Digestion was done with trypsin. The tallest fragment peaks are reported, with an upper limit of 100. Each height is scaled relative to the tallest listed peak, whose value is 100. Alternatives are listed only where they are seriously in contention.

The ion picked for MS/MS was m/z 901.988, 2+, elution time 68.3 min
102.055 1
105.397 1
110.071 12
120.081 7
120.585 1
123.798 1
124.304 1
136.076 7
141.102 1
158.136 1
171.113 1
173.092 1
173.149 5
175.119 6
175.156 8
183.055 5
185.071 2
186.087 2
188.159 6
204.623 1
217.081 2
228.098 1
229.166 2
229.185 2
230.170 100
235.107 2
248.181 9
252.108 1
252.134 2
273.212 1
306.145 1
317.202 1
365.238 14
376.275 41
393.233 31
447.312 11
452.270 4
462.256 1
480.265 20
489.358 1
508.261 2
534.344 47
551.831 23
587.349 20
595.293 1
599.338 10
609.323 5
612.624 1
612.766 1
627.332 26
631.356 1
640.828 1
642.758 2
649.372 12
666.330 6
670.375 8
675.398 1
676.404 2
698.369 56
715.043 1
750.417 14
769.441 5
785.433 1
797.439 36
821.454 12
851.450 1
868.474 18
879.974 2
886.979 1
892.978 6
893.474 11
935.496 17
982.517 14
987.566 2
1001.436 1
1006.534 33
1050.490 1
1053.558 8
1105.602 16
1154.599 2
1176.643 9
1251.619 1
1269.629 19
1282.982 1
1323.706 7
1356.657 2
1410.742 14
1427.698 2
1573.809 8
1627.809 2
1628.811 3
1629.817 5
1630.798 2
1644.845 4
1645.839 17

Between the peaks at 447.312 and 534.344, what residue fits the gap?
The gap amounts to 87.032; the matching residue is serine (S) at residue mass 87.032.

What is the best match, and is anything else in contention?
{"[+229.1629]-YSFAVANATDSAK[+229.1629]": 0.99}

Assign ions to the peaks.
immonium F = 120.08, immonium Y = 136.08, int(AV) = 171.11, int(AT) = 173.09, int(AN) = 186.09, int(TD) = 217.08, tag ion = 230.17, int(SF) = 235.11, int(SFA) = 306.15, a(1) = 365.24, y(1) = 376.28, b(1) = 393.23, y(2) = 447.31, a(2) = 452.27, b(2)-18 = 462.26, b(2) = 480.27, y(3) = 534.34, a(3) = 599.34, b(3)-18 = 609.32, b(3) = 627.33, y(4)-18 = 631.36, y(4) = 649.37, a(4) = 670.38, b(4) = 698.37, y(5) = 750.42, a(5) = 769.44, b(5) = 797.44, y(6) = 821.45, b(6) = 868.47, precursor-18(2+) = 892.98, precursor-17(2+) = 893.47, y(7) = 935.50, b(7) = 982.52, y(8) = 1006.53, b(8) = 1053.56, y(9) = 1105.60, b(9) = 1154.60, y(10) = 1176.64, b(10)-18 = 1251.62, b(10) = 1269.63, y(11) = 1323.71, b(11) = 1356.66, y(12) = 1410.74, b(12) = 1427.70

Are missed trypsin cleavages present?
None present.

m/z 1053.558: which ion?
The peak at m/z 1053.558 is assigned to b(8), which represents the first 8 residues (YSFAVANA), charge 1+.

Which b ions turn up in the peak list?
b1, b2, b3, b4, b5, b6, b7, b8, b9, b10, b11 and b12.

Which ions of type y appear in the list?
y1, y2, y3, y4, y5, y6, y7, y8, y9, y10, y11 and y12.